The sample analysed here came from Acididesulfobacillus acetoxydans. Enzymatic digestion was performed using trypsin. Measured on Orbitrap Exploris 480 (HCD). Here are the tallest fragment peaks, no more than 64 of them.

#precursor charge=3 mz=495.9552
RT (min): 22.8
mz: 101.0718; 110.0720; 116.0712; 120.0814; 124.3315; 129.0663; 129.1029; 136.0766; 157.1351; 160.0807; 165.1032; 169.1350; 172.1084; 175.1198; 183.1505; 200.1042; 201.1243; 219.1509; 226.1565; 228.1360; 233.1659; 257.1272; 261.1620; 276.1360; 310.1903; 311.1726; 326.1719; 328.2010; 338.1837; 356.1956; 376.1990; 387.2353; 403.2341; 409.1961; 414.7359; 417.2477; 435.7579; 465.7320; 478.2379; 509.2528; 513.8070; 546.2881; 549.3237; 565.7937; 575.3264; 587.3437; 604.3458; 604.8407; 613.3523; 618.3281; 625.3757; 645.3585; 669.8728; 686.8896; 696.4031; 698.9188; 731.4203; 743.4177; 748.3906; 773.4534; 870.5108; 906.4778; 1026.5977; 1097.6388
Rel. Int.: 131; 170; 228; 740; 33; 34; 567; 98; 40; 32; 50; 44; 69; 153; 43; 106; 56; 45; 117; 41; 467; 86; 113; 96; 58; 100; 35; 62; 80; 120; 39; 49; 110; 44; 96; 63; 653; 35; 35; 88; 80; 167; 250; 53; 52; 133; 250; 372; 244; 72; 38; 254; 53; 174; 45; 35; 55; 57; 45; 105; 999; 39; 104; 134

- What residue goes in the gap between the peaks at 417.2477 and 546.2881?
  A difference of 129.0404 is observed; it matches glutamate (E), residue mass 129.0426.

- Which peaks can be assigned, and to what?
  175.12 = y1, 417.25 = y3, 546.29 = y4, 645.36 = y5, 773.45 = y6, 387.24 = y6^2, 870.51 = y7, 435.76 = y7^2, 1026.60 = y9, 513.81 = y9^2, 1097.64 = y10, 549.32 = y10^2, 613.35 = y11^2, 686.89 = y12^2, 261.16 = b2, 604.35 = y11-H2O^2, 604.84 = y11-NH3^2, 233.17 = a2, 129.07 = AG internal, 172.11 = QA-CO internal, 200.10 = QA internal, 226.16 = PK internal, 228.14 = AGV internal, 257.13 = QAG internal, 276.14 = FQ internal, 356.20 = QAGV internal, 101.07 = Imm-Q, 120.08 = Imm-F

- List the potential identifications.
  LFQAGVPKVEIER
Confidence: 99%

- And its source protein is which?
  Small ribosomal subunit protein uS3 (rpsC, A0A8S0XVA3), residues 46 to 58.

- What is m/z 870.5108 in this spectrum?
  Ion: y7. m/z: 870.5108. Corresponds to the last 7 residues (PKVEIER), charge 1+.

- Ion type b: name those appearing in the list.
  b2.